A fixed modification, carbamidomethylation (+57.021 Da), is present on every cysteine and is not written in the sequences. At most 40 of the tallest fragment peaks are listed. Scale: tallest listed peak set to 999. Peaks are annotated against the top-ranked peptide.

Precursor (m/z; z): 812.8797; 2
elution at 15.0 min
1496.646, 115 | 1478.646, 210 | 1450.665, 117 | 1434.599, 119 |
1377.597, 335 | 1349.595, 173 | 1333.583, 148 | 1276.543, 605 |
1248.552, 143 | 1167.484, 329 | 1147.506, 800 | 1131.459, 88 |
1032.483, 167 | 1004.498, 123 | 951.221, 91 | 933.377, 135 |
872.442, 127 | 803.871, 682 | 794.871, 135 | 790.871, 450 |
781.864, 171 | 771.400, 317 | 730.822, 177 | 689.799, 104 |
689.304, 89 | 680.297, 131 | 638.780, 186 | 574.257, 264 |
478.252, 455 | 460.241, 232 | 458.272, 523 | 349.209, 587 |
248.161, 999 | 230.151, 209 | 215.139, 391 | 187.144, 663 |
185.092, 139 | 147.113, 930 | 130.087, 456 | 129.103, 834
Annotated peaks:
ion	m/z
y_1	147.11
y_2	248.16
y_3	349.21
y_4	478.25
y_10	1167.48
b_2	215.14
b_4	458.27
b_7	771.40
b_8	872.44
b_9	1032.48
b_10	1147.51
b_10++	574.26
b_11	1276.54
b_11++	638.78
b_12	1377.60
b_12++	689.30
b_13	1478.65
y_1-H2O	129.10
y_1-NH3	130.09
y_2-H2O	230.15
y_4-H2O	460.24
b_12-H2O++	680.30
b_13-H2O++	730.82
a_2	187.14
a_11	1248.55
a_12	1349.60
prec-H2O++	803.87
int. PS	185.09
Best candidate: TLSRPSETCN[Deamidated]ETTK
Certainty: secure
Mods: deamidation on N10
Formula: C64H109N19O28S
Calculated monoisotopic mass: 1623.7410 Da
Error: +2.4 ppm
Explained intensity: 86%
Backbone bonds with an ion: 9 of 13
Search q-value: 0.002
Protein: Peptidyl-prolyl cis-trans isomerase FKBP10 (FKBP10, Q96AY3)
Observed mass: 1623.745 Da

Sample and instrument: Taxonomy: Homo sapiens. Recorded for this sample: strain: HEK293; material: cultured cells; genotype: expressing SELENON R189* nonsense variant (FLAG-tagged); treatment: sodium selenite; dose: 1 µM; extract: FLAG immunoprecipitation, gel-separated. Enzyme: trypsin. Instrument: Q Exactive, HCD.